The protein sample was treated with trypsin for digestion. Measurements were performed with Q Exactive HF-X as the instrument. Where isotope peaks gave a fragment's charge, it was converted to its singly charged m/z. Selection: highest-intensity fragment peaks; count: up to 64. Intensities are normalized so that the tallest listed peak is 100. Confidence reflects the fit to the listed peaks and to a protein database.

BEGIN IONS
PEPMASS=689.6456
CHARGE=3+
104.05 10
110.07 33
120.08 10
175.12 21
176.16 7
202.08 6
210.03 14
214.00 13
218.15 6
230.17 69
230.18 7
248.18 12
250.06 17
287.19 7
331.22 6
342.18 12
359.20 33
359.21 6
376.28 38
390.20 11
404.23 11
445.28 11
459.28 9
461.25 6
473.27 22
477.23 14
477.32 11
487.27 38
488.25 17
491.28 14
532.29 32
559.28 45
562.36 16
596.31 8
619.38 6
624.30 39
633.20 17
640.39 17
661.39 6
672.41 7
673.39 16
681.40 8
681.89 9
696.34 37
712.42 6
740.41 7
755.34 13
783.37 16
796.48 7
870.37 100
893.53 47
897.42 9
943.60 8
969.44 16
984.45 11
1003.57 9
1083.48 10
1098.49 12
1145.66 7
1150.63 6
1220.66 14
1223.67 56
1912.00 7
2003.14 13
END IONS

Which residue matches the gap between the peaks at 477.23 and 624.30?
The two peaks differ by 147.07; this matches phenylalanine (F), residue mass 147.07.

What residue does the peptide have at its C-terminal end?
Arginine, R.

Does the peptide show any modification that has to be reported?
Yes, it has a TMT 6/10/11-plex tag on the N-terminus and carbamidomethylation on C1.

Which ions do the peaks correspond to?
y1 (175.12) | y3 (359.20) | y4 (488.25) | y5 (559.28) | y6 (696.34) | y7 (783.37) | y8 (897.42) | y9 (984.45) | y10 (1098.49) | b1 (390.20) | b2 (477.23) | b3 (624.30) | b4 (755.34) | b5 (870.37) | b6 (969.44) | b7 (1083.48) | y3-NH3 (342.18) | a3 (596.31) | NS internal (202.08) | imm(M) (104.05) | imm(H) (110.07) | imm(F) (120.08) | intact tag (230.17)

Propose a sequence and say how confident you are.
[TMT6plex]-C[Carbamidomethyl]SFMDVNSNSHAEPSR (firm, 99%)

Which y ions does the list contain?
y1, y3, y4, y5, y6, y7, y8, y9 and y10.